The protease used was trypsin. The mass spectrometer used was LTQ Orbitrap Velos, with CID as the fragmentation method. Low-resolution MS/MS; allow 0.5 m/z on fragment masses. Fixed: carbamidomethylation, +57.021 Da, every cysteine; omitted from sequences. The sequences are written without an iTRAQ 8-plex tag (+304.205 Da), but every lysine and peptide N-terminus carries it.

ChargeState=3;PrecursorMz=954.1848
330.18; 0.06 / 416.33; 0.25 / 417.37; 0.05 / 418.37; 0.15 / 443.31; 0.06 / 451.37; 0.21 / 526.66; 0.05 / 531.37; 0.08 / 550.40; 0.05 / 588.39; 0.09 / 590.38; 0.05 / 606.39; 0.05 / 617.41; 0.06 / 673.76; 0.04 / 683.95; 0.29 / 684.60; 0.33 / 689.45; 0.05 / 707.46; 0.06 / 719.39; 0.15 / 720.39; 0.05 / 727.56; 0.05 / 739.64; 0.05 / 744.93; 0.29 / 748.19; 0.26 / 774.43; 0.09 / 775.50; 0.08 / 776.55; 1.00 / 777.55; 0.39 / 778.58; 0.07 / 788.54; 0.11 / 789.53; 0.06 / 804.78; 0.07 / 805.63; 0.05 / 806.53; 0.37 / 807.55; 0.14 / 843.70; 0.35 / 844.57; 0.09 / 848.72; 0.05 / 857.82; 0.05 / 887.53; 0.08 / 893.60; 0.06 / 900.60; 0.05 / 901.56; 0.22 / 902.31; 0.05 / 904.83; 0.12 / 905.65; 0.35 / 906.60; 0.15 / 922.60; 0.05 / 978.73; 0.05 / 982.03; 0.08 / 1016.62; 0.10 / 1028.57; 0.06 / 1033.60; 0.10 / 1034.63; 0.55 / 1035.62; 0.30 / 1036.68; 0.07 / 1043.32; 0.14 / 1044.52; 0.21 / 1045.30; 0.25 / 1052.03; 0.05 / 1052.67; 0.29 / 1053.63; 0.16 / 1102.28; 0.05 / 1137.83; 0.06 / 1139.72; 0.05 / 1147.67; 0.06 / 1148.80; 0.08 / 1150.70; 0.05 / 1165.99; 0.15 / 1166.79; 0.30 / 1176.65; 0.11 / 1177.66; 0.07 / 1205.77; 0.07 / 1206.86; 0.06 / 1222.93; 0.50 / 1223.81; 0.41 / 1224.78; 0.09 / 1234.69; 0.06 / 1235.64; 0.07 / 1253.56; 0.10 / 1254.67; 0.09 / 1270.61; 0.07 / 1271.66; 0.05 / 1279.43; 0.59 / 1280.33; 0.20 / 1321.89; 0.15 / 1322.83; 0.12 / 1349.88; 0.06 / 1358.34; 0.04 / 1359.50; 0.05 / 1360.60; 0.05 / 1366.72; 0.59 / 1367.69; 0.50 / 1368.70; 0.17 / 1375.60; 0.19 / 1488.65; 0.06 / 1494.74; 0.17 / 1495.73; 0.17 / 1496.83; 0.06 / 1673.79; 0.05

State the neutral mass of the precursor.
The expression (m/z − 1.00728) × 3 evaluates to 2859.533 Da.

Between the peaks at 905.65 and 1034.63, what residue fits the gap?
The match is glutamate (E): gap 128.98, residue mass 129.04.

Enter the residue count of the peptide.
A total of 20 residues.

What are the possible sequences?
DSVTVFVSNLPYSIEEPEVK - near certain

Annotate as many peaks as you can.
451.37 = y1 | 550.40 = y2 | 588.39 = b3-H2O | 606.39 = b3 | 683.95 = b10(2+) | 689.45 = b4-H2O | 707.46 = b4 | 748.19 = y10(2+) | 776.55 = y4 | 777.55 = y4 M+1 | 788.54 = b5-H2O | 789.53 = b5-H2O M+1 | 806.53 = b5 | 807.55 = b5 M+1 | 887.53 = y5-H2O | 905.65 = y5 | 906.60 = y5 M+1 | 978.73 = b15(2+) | 1016.62 = y6-H2O | 1034.63 = y6 | 1035.62 = y6 M+1 | 1043.32 = b16(2+) | 1052.67 = b7 | 1053.63 = b7 M+1 | 1139.72 = b8 | 1147.67 = y7 | 1205.77 = b19(2+) | 1234.69 = y8 | 1235.64 = b9-H2O | 1366.72 = b10 | 1367.69 = b10 M+1 | 1494.74 = y10 | 1495.73 = y10 M+1

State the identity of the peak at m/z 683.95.
At m/z 683.95 the ion is b10(2+), which denotes the first 10 residues (DSVTVFVSNL), charge 2+.